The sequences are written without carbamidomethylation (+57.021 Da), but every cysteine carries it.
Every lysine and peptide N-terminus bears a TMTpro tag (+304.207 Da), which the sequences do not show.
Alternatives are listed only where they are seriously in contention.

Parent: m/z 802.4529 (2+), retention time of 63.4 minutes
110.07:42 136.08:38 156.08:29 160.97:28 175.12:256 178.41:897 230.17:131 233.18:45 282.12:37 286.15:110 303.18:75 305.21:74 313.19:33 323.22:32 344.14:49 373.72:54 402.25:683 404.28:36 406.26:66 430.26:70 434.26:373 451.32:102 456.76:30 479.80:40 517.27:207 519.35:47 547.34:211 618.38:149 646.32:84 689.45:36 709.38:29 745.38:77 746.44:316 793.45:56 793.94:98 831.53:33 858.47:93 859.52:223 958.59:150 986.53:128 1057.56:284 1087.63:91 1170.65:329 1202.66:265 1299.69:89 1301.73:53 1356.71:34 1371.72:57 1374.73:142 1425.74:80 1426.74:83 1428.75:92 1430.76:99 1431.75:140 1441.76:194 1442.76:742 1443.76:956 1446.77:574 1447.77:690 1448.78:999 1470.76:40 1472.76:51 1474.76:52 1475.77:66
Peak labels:
mz,ion
175.12,y_1
286.15,y_2-NH3
303.18,y_2
305.21,tag ion
313.19,internal IAQ
344.14,internal VED
402.25,y_3
406.26,a_1
434.26,b_1
517.27,y_4
519.35,a_2
547.34,b_2
618.38,b_3
646.32,y_5
745.38,y_6
746.44,b_4
793.45,p-H2O^2
793.94,p-NH3^2
831.53,a_5
858.47,y_7
859.52,b_5
958.59,b_6
986.53,y_8
1057.56,y_9
1087.63,b_7
1170.65,y_10
1202.66,b_8
1301.73,b_9
Match: EIAQLVEDVQR (confidence 99%)
Chemical formula: C63[13C]7H119N17[15N]2O23
From protein: Homeobox protein cut-like 1 (CUX1, P39880)
Neutral mass: 1602.891 Da
Residues the ladder does not order: none

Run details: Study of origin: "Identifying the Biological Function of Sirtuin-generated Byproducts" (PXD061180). The sample is from Homo sapiens. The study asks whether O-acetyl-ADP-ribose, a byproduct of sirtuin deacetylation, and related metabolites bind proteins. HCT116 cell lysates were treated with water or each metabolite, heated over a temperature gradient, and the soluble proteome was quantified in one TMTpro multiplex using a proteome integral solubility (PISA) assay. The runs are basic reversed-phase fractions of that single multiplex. Sample details: strain: HCT116; material: cell lysate; extract: soluble fraction after 48-58 °C heat gradient; multiplexed treatments: water control, O-acetyl-ADP-ribose, ADP-ribose, nicotinamide, NAD, AMP (1 mM each). Enzymatic digestion was performed using trypsin. The mass spectrometer used was Orbitrap Fusion Lumos, with HCD as the fragmentation method.